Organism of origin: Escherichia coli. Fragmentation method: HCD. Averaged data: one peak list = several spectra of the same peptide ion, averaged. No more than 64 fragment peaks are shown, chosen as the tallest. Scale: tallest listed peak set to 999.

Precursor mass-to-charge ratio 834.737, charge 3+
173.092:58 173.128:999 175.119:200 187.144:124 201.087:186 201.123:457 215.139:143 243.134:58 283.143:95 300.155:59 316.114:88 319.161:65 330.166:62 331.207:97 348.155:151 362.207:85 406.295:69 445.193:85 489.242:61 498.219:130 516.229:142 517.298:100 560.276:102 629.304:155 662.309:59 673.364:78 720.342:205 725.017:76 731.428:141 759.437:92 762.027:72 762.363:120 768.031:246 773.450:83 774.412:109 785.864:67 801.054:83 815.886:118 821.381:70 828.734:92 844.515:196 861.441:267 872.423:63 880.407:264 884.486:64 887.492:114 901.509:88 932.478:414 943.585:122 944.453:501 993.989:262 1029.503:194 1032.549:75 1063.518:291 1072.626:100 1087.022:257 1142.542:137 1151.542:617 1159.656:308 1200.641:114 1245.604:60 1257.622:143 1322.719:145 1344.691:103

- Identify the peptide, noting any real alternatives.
  1. TVEDAVKEMLEH[Carbamidomethyl]MASTLAQGER (very high)

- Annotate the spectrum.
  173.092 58 unassigned
173.128 999 a2
175.119 200 y1
187.144 124 int TL-CO
201.087 186 unassigned
201.123 457 b2
215.139 143 int TL
243.134 58 int LE
283.143 95 unassigned
300.155 59 unassigned
316.114 88 int EDA
319.161 65 unassigned
330.166 62 b3
331.207 97 unassigned
348.155 151 unassigned
362.207 85 unassigned
406.295 69 unassigned
445.193 85 b4
489.242 61 y4
498.219 130 b5-H2O
516.229 142 b5
517.298 100 unassigned
560.276 102 y5
629.304 155 y11++
662.309 59 unassigned
673.364 78 y6
720.342 205 b12++
725.017 76 y19+++
731.428 141 unassigned
759.437 92 unassigned
762.027 72 unassigned
762.363 120 unassigned
768.031 246 y20+++
773.450 83 unassigned
774.412 109 y7
785.864 67 b13++
801.054 83 y21+++
815.886 118 y14++
821.381 70 b14++
828.734 92 p-H2O+++
844.515 196 unassigned
861.441 267 y8
872.423 63 unassigned
880.407 264 y15++
884.486 64 unassigned
887.492 114 unassigned
901.509 88 unassigned
932.478 414 y9
943.585 122 unassigned
944.453 501 y16++
993.989 262 y17++
1029.503 194 y18++
1032.549 75 unassigned
1063.518 291 y10
1072.626 100 unassigned
1087.022 257 y19++
1142.542 137 y20-H2O++
1151.542 617 y20++
1159.656 308 unassigned
1200.641 114 unassigned
1245.604 60 b11
1257.622 143 unassigned
1322.719 145 unassigned
1344.691 103 unassigned